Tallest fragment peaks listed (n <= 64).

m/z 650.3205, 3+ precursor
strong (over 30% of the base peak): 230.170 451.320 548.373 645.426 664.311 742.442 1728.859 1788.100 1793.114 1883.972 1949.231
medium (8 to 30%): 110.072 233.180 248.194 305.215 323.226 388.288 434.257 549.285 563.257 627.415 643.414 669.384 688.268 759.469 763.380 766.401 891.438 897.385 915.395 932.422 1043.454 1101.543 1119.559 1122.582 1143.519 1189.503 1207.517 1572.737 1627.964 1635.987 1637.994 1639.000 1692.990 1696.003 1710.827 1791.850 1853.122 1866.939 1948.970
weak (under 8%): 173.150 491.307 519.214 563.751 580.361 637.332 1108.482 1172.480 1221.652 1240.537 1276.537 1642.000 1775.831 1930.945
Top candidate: (tmtpro)-EDDVQQM(ox)NPPK(tmtpro) and an aluminium ion in place of three protons (+23.958 Da), position not fixed by the fragments (90%)
From protein: Myosin heavy chain, cardiac muscle isoform isoform X3 (LOC103050634, A0A9F2QWV4)
Location: 160-170
Species: Python bivittatus
Interpreted peaks:
- y3+, 645.426
- y4-NH3+, 742.442
- y1+, 451.320
- y2+, 548.373
- intact tag, 305.215
- b5+, 915.395
- y3-H2O+, 627.415
- b1+, 434.257
- b6+, 1043.454
- b2+, 549.285
- b3+, 688.268
- b5-H2O+, 897.385
- y4+, 759.469
- b7-H2O+, 1172.480
- b8-CH4SO+, 1240.537

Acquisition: This one is from Python bivittatus. Sample details: material: heart ventricle tissue; mixed: pooled feeding timepoints (TMT multiplex). Protease used: trypsin. These spectra were measured on Q Exactive HF-X. Fragment m/z values are singly charged equivalents where a charge could be assigned, and as recorded otherwise.